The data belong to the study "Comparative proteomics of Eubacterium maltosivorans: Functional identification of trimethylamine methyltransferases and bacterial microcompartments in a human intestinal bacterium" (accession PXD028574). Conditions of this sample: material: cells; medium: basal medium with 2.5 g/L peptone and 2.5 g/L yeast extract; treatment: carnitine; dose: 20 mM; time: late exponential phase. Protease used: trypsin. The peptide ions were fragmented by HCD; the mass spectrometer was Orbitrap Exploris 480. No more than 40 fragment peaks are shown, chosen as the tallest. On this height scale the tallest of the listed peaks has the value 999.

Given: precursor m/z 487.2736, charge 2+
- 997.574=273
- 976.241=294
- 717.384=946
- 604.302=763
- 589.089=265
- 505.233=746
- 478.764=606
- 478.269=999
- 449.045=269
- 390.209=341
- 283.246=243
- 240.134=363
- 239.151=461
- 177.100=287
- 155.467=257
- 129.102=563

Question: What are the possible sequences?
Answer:
1. QKLVDTGGR, 0.99

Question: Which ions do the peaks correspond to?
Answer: 478.269 -> precursor-H2O^2, 717.384 -> y7, 604.302 -> y6, 505.233 -> y5, 478.764 -> precursor-NH3^2, 239.151 -> b2-H2O, 240.134 -> b2-NH3, 390.209 -> y4